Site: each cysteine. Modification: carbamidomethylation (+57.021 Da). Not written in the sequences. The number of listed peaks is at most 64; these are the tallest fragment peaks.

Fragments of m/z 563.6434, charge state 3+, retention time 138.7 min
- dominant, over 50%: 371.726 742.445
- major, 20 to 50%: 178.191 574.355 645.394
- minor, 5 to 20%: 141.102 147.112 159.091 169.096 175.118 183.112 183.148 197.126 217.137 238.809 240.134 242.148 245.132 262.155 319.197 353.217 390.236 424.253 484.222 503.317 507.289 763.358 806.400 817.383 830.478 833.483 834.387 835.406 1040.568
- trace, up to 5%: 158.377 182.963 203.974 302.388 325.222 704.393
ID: MLWFQGAIPAAIATAK (confidence 99%)
Modified residues: none; Molecular formula: C80H125N19O19S; Intensity explained: 69%; Backbone bonds with an ion: 10 of 15; Source protein: UBX domain-containing protein 4 (UBXN4, Q92575); Protein's organism: Homo sapiens; Residues whose order the peaks leave open: M1-L2, W3-G6, T14-A15
Peak identities: y8 = 742.445; y8(2+) = 371.726; y7 = 645.394; y6 = 574.355; internal PA = 169.096; internal PAA = 240.134; b6 = 763.358; W immonium = 159.091; internal PA-CO = 141.102; b7 = 834.387; a2 = 217.137; y4 = 390.236; a7 = 806.400; internal PAAIA = 424.253; y5 = 503.317; y1 = 147.112; y3 = 319.197; internal AIPA = 353.217; b2 = 245.132; internal GAI = 242.148

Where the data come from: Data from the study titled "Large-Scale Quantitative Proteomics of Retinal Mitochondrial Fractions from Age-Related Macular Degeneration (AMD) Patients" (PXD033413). Sample source (organism): Homo sapiens. Experimental condition: material: retinal pigment epithelium, organelle-enriched fraction; clinical group: early AMD (Minnesota Grading System stage 2). Protease for the digest: trypsin. MS/MS acquired on Orbitrap Fusion Lumos.